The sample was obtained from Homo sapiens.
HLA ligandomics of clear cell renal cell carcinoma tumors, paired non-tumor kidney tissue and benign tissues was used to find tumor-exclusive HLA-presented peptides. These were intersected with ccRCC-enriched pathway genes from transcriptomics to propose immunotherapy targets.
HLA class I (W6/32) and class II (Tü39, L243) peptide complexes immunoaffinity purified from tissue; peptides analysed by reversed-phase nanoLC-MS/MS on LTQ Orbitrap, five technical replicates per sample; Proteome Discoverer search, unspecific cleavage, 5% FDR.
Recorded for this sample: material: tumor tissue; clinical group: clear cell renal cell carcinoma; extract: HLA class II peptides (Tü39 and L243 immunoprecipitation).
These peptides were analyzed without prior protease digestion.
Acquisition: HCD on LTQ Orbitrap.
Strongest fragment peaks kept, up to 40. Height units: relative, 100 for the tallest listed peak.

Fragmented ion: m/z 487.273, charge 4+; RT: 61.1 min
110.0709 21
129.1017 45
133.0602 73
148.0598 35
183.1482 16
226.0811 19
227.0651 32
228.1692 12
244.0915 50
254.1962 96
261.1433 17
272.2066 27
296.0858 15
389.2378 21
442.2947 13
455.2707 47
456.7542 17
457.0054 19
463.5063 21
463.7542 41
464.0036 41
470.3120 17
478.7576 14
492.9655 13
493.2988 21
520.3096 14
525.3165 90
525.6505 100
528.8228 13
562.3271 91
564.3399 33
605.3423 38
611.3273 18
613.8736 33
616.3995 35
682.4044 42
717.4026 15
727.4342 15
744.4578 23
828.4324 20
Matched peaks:
148.06,y1 +E
261.14,y2 +I
389.24,y3 +K
616.40,y5 +KV
744.46,y6 +Q
528.82,y9++ +QAL
564.34,y10++ +A
613.87,y11++ +V
682.40,y12++ +H
455.27,y12+++
492.97,y13+++ +L
525.32,y14+++ +P
244.09,b2 +DQ
727.43,y6-NH3
520.31,y9-NH3++
226.08,b2-H2O
227.07,b2-NH3
228.17,internal KV
110.07,imm. H
493.30,y13+++ isotope
525.65,y14+++ isotope
Best match: DQEPLHVAQALQKVKIE
Conf.: very strong
Mods: none; Elemental formula: C86H144N24O27; Theoretical neutral mass: 1945.0633 Da; Share of listed intensity explained: 52%; Bond coverage: 12 of 16; Source protein: Plasminogen activator inhibitor 1 (SERPINE1, P05121); Location: 334-350; Measured neutral mass: 1945.063 Da; Order taken from the database: D1-Q2, Q9-L11, K13-V14